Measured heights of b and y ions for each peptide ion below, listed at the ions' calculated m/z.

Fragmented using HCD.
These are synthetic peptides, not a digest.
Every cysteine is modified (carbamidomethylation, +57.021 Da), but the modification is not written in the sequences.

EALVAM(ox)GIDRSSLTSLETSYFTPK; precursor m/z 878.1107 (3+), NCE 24
1110.546;100(y20++) 972.467;87(y8) 843.425;70(y7) 244.166;65(y2) 314.171;58(b3) 1160.080;55(y21++) 1172.583;53(y10) 1273.631;46(y11) 345.213;44(y3) 1001.510;43(y18++)
1075.028;41(y19++) 1085.551;36(y9) 742.377;33(y6) 413.239;31(b4) 201.087;30(b2) 730.874;25(b14++) 655.345;24(y5) 895.454;19(b17++) 1359.694;18(b13) 680.350;18(b13++)
916.444;18(b9) 916.457;18(y16++) 1216.623;15(y22++) 972.999;14(y17++) 484.277;14(b5) 1246.610;14(b12) 492.282;12(y4) 774.390;12(b15++) 147.113;12(y1) 631.312;12(b6)
801.417;11(b8) 637.319;9(y11++) 1159.578;9(b11) 623.808;9(b12++) 1144.559;9(b21++) 989.494;8(b19++) 830.932;7(b16++) 580.292;7(b11++) 1243.610;6(b23++)

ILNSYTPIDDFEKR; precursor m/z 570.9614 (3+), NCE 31
1019.516;100(y8) 510.261;43(y8++) 560.785;22(y9++) 227.175;22(b2) 1120.563;21(y9) 809.379;20(y6) 742.854;13(y12++) 694.352;12(y5) 303.214;10(y2) 922.463;9(y7)
579.325;9(y4) 175.119;7(y1) 685.833;7(y11++) 1283.627;6(y10) 799.396;6(y13++) 642.317;4(y10++) 341.218;4(b3) 405.193;2(y6++) 347.680;1(y5++) 1370.659;1(y11)

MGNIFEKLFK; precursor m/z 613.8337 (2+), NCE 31
811.471;100(y6) 303.112;68(b3) 548.313;38(y9++) 1095.620;27(y9) 924.555;23(y7) 147.113;22(y1) 664.403;22(y5) 294.181;21(y2) 519.803;17(y8++) 189.069;16(b2)
933.486;15(b8) 535.360;15(y4) 407.265;13(y3) 1038.598;11(y8) 416.196;10(b4) 1080.555;9(b9) 462.781;5(y7++) 820.402;4(b7) 692.307;4(b6) 563.265;3(b5)
406.239;2(y6++) 467.247;1(b8++)

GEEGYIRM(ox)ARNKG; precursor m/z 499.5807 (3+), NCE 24
655.835;100(y11++) 591.314;51(y10++) 187.071;35(b2) 481.272;6(y8++) 562.803;6(y9++) 316.114;3(b3) 424.730;2(y7++) 711.351;2(b12++) 373.135;1(b4) 720.357;1(y12++)
536.199;1(b5)

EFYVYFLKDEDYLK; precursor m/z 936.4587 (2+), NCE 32
277.118;100(b2) 440.182;81(b3) 910.452;64(y7) 1170.604;58(y9) 147.113;57(y1) 1333.667;57(y10) 1023.536;52(y8) 667.330;40(y5) 667.337;40(y10++) 782.357;21(y6)
260.197;20(y2) 539.250;19(b4) 716.872;15(y11++) 1432.736;14(y11) 798.403;13(y12++) 423.260;13(y3)

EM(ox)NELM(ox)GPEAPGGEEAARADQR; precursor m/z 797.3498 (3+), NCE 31
805.880;100(y16++) 879.397;50(y17++) 628.803;42(y12++) 303.178;42(y2) 777.369;37(y15++) 664.321;21(y13++) 935.939;20(y18++) 1057.482;11(y20++) 277.085;7(b2) 520.171;5(b4)
391.128;4(b3) 1000.461;4(y19++) 175.119;4(y1) 728.842;3(y14++) 580.276;3(y11++) 633.255;3(b5)